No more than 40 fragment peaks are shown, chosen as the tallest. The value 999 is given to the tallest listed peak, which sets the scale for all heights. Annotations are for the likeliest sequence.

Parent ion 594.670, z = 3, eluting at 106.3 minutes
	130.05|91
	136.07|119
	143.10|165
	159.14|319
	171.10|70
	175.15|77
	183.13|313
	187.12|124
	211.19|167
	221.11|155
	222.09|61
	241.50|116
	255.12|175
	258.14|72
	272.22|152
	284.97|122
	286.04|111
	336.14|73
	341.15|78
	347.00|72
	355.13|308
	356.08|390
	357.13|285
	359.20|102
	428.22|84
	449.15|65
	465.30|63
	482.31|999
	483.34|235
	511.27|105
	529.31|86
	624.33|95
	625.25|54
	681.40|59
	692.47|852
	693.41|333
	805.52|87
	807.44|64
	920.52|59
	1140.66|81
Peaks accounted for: y4 482.31, y6 692.47, y6 isotope 693.41, Imm-W 159.14, y4 isotope 483.34, y2-17 255.12, a2 143.10, y2 272.22, Imm-Y 136.07, b5-18 511.27, b6-18 624.33, y7 805.52, b5 529.31, b4 428.22, y10 1140.66, y1 175.15, y6^2+ 347.00, b2 171.10, y4-17 465.30, b7-18 681.40, y8 920.52
Assignment: AVWATIGYDLPLPLPR (confidence 0.99)
Modifications: none | Formula: C86H132N20O21 | Explained intensity: 61% | Backbone bonds with an ion: 10 of 15 | From protein: Aspartate--tRNA(Asp/Asn) ligase (aspS, A0QWN3) | Residues: 253-268 | Protein's organism: Mycolicibacterium smegmatis | Measured neutral mass: 1780.988 Da

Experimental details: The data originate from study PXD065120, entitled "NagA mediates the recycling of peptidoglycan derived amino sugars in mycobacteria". Sample species: Mycolicibacterium smegmatis. Recorded for this sample: material: whole cells; medium: Middlebrook 7H9; time: mid-exponential phase (OD600 0.8); genotype: nagA deletion mutant. Peptides were produced with trypsin as the protease. MS instrument: Orbitrap Fusion. Low-resolution MS/MS; allow 0.5 m/z on fragment masses.